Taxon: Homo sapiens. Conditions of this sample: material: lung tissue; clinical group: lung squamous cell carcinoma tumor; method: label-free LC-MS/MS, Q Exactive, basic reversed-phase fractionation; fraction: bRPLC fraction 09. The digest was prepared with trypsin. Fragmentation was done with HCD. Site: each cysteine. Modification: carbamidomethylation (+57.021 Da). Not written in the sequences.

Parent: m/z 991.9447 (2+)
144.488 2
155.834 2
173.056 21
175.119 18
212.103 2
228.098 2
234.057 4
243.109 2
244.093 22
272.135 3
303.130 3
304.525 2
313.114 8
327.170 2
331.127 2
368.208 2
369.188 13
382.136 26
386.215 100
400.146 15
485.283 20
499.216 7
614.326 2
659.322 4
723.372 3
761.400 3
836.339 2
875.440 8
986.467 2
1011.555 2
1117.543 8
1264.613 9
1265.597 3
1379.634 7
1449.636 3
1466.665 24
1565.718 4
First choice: (+43.01)-EASSVSDFNQNFEVPNR
Match confidence: very strong, 99%
Not ruled out: none
Modified residues: carbamylation on the N-terminus
Chemical formula: C83H123N25O32
Calculated mass: 1981.8766 Da
Explained intensity: 84%
Cleavages seen: 13 of 16
Species: Homo sapiens
Assignments: b1 (173.056); y1 (175.119); internal PN (212.103); internal NQ (243.109); b2 (244.093); y2-NH3 (272.135); a3 (303.130); b3-H2O (313.114); b3 (331.127); y3-NH3 (369.188); y3 (386.215); b4-H2O (400.146); y4 (485.283); b5-H2O (499.216); y5 (614.326); y6 (761.400); y7 (875.440); y8-NH3 (986.467); y9 (1117.543); y10 (1264.613); y11 (1379.634); y12-NH3 (1449.636); y12 (1466.665)